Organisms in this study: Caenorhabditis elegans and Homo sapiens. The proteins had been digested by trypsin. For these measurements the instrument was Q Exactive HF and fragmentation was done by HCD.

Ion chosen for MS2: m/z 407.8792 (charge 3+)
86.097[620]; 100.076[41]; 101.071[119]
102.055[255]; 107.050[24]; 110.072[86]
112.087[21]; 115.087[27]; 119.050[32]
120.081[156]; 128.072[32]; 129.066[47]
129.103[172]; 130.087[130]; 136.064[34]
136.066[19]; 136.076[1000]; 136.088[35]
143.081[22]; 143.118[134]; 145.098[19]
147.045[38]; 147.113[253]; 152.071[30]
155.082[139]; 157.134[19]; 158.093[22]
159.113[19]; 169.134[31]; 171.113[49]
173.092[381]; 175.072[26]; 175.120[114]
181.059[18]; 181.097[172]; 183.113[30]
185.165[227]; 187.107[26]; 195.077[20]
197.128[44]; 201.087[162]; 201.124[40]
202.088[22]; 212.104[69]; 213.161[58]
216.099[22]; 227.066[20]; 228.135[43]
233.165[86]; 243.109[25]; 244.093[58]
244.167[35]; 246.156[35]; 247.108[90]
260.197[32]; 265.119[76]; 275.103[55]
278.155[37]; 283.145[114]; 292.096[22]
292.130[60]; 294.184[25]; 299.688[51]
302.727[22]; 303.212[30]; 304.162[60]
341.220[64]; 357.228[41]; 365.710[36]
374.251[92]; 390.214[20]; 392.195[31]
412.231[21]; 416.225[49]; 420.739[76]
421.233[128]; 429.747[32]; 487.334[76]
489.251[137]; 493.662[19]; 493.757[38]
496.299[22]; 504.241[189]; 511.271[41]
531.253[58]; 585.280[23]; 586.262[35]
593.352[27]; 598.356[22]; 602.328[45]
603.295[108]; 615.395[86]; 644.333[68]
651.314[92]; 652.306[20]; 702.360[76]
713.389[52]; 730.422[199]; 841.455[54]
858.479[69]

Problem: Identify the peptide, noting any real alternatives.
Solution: AEYQDQLARK
Confidence: 99%

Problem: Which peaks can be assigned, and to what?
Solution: 86.097 (imm L/I), 101.071 (imm Q), 102.055 (imm E), 112.087 (imm R-NH3), 129.103 (y1-H2O), 130.087 (y1-NH3), 136.076 (imm Y), 147.113 (y1), 173.092 (a2), 201.087 (b2), 216.099 (int QD-CO), 244.093 (int QD), 244.167 (y4^2), 292.130 (int YQ), 299.688 (y5-NH3^2), 303.212 (y2), 357.228 (y3-NH3), 365.710 (y6^2), 374.251 (y3), 420.739 (y7-H2O^2), 421.233 (y7-NH3^2), 429.747 (y7^2), 487.334 (y4), 511.271 (y8^2), 615.395 (y5), 713.389 (y6-NH3), 730.422 (y6), 841.455 (y7-NH3), 858.479 (y7)

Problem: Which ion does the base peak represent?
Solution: m/z 136.076 = imm Y; the immonium ion of tyrosine.

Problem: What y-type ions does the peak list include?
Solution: y1, y2, y3, y4, y5, y6, y7 and y8.